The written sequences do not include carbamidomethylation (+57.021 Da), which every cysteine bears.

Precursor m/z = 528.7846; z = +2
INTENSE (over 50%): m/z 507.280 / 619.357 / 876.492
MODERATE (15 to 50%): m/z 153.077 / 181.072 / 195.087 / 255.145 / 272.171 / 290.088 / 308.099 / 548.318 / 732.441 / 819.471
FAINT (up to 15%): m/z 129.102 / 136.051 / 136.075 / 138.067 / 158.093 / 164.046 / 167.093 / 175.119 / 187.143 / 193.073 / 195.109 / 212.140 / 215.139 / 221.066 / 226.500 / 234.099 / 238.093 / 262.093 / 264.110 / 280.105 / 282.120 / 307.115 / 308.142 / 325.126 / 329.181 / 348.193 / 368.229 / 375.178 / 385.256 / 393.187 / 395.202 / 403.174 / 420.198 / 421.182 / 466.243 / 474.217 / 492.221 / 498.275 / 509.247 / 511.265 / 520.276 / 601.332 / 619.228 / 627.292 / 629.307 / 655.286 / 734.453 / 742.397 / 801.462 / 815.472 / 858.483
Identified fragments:
y1 +R: 175.119
y2 +P: 272.171
y3 +L: 385.256
y4 +Y: 548.318
y5 +A: 619.357
y6 +L: 732.441
y7 +S: 819.471
y8 +G: 876.492
b1 +[Carbamyl]-H: 181.072
b2 +G: 238.093
b3 +S: 325.126
b5 +LA: 509.247
y1-NH3: 158.093
y2-NH3: 255.145
y3-NH3: 368.229
y7-H2O: 801.462
y8-H2O: 858.483
b3-H2O: 307.115
b4-H2O: 420.198
a1: 153.077
int GSLA: 329.181
int LAY: 348.193
Y immonium: 136.075
Candidates, best first: {"[Carbamyl]-HGSLAYLPR": "90%"}
Modifications: carbamylation on the N-terminus; Formula: C47H73N15O13; Mass error: +3.2 ppm; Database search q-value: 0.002; Precursor neutral mass: 1055.555 Da

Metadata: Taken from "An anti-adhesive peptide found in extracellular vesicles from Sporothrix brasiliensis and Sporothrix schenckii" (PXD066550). The sample originates from Sporothrix sp. Protease: trypsin. MS/MS on Orbitrap Exploris 480, fragmentation by HCD.